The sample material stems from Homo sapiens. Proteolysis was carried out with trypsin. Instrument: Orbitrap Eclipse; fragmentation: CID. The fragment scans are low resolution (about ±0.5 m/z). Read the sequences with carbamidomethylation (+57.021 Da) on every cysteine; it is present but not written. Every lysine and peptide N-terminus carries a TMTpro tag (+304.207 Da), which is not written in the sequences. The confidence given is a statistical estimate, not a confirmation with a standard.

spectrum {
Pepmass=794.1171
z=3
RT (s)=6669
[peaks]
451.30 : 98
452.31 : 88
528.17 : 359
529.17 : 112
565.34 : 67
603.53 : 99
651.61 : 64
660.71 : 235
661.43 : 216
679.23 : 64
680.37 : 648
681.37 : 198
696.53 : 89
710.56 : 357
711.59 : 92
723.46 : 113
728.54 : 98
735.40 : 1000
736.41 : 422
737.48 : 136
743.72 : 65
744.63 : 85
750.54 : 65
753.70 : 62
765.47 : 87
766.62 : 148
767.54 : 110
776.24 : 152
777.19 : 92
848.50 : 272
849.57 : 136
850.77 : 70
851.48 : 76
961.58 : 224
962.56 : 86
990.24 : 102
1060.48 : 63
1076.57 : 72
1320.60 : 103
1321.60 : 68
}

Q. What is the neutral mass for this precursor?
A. It is 2379.329 Da, since (m/z − 1.00728) × 3 gives that value.

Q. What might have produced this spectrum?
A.
- FLDLPWEDVLLPHVLNR	secure

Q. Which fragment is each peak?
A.
ion	m/z
b(2)	565.34
b(7)^2	603.53
b(8)^2	660.71
b(3)	680.37
b(3) isotope	681.37
b(9)^2	710.56
y(6)	735.40
y(6) isotope	736.41
a(4)	765.47
y(7)	848.50
y(7) isotope	849.57
y(14)^2	851.48
y(8)	961.58
y(8) isotope	962.56
b(14)^2	990.24
b(6)	1076.57
b(8)	1320.60
b(8) isotope	1321.60

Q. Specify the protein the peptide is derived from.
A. F-box/LRR-repeat protein 15 (FBXL15, Q9H469), residues 19 to 35.

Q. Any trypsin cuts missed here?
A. No.

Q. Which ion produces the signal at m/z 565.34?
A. m/z 565.34 corresponds to b(2), i.e. the first 2 residues (FL), charge 1+.